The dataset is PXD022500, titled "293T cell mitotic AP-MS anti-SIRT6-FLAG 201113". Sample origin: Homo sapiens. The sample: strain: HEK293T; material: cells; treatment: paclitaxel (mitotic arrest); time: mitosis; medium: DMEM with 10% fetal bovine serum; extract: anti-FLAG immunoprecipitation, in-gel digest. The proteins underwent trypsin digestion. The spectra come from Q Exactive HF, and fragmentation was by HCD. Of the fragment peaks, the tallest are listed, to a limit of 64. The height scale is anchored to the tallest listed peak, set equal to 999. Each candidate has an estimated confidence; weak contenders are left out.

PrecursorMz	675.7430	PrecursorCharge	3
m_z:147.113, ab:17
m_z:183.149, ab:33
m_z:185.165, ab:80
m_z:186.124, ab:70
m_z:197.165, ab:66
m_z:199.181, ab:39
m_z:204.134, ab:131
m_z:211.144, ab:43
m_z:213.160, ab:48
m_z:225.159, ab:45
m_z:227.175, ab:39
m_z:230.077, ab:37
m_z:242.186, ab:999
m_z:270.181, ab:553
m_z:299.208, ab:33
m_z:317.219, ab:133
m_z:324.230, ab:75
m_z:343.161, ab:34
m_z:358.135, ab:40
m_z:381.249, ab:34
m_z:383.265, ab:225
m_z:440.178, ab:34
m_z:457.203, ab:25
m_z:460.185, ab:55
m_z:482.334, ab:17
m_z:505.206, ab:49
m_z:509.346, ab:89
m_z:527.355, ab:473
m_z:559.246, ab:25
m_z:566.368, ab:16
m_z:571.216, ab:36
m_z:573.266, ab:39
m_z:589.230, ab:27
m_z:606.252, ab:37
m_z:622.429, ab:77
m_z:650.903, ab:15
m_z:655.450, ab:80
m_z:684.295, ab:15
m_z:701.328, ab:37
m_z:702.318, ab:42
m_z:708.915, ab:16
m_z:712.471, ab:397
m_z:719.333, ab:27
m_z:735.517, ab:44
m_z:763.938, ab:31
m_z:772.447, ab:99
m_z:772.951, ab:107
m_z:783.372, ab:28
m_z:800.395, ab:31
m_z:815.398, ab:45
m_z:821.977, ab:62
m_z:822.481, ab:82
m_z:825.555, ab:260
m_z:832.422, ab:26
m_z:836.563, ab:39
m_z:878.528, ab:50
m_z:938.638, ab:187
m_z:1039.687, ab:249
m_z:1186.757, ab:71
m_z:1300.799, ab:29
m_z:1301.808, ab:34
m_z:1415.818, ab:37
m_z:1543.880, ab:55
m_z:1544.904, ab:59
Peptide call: (+57.02)-VLLVGADNFTLLGKPLLGK
Confidence in the match: moderate
Observed mass: 2024.207 Da
What each peak is: 147.113 is y1 | 183.149 is int(PL-CO) | 185.165 is int(LV-CO) | 186.124 is y2-H2O | 199.181 is int(LL-CO) | 204.134 is y2 | 211.144 is int(PL) | 213.160 is int(LV) | 227.175 is int(LL) | 230.077 is int(DN) | 242.186 is a2 | 270.181 is b2 | 299.208 is y3-H2O | 317.219 is y3 | 324.230 is int(PLL) | 343.161 is int(VGAD) | 358.135 is int(GADN) | 381.249 is int(PLLG) | 383.265 is b3 | 482.334 is b4 | 527.355 is y5 | 650.903 is y12++ | 655.450 is y6 | 712.471 is y7 | 763.938 is y15-NH3++ | 772.447 is y15++ | 772.951 is y15++ iso1 | 821.977 is y16++ | 822.481 is y16++ iso1 | 825.555 is y8 | 878.528 is y17++ | 938.638 is y9 | 1039.687 is y10 | 1186.757 is y11 | 1300.799 is y12 | 1301.808 is y12 iso1 | 1415.818 is y13 | 1543.880 is y15